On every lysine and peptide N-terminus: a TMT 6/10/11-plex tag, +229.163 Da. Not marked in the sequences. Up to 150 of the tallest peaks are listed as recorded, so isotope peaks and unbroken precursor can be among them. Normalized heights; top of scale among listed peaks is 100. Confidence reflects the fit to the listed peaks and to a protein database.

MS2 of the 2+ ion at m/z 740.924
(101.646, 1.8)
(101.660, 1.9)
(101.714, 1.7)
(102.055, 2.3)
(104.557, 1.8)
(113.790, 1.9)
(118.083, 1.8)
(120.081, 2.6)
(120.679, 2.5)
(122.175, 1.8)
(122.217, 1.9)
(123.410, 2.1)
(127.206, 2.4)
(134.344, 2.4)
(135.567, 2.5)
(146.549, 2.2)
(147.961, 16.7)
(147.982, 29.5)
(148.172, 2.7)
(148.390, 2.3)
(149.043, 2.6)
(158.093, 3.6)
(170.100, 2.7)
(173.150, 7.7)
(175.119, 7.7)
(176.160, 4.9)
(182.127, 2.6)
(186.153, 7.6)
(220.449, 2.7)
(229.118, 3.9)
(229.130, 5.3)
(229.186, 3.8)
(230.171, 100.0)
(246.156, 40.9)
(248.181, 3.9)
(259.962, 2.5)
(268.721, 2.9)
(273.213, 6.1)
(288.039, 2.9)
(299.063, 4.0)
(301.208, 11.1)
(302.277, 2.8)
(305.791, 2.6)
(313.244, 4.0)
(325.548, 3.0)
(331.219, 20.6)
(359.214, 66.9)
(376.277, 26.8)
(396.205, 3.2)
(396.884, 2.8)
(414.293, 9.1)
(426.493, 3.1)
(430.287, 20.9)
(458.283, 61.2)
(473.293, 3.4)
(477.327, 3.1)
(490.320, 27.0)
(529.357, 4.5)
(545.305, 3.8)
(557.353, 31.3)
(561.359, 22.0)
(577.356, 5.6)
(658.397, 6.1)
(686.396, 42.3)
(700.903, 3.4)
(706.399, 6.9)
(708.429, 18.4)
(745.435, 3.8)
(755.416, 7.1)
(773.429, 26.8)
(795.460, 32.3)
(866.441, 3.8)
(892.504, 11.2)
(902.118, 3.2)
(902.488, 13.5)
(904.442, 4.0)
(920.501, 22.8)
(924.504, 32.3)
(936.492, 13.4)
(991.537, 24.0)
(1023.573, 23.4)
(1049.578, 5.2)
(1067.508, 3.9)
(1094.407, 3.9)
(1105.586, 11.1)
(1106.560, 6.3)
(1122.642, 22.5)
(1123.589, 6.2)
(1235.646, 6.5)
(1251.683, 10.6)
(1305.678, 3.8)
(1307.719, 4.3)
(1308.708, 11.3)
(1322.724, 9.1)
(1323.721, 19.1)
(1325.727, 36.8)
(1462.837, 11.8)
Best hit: EVVESFANK, probability 0.99
Theoretical neutral mass: 1479.8339 Da
Intensity explained: 62%
Bond coverage: 8 of 8
Protein match: E3 SUMO-protein ligase RanBP2 (RANBP2, A0A8C0PI74)
Taxon: Canis lupus
Fragment annotation: 376.28 -> y1, 490.32 -> y2, 561.36 -> y3, 708.43 -> y4, 795.46 -> y5, 924.50 -> y6, 1023.57 -> y7, 1122.64 -> y8, 359.21 -> b1, 458.28 -> b2, 557.35 -> b3, 686.40 -> b4, 773.43 -> b5, 920.50 -> b6, 991.54 -> b7, 1105.59 -> b8, 473.29 -> y2-NH3, 755.42 -> b5-H2O, 902.49 -> b6-H2O, 331.22 -> a1, 430.29 -> a2, 529.36 -> a3, 658.40 -> a4, 745.44 -> a5, 892.50 -> a6, 229.12 -> internal VE, 102.06 -> E immonium, 120.08 -> F immonium, 230.17 -> whole tag

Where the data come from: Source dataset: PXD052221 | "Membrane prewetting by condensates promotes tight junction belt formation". Sampled organism(s): Canis lupus familiaris. Sample details: strain: MDCK-II. Digestion protease: trypsin. The peptides were measured on Orbitrap Fusion Lumos.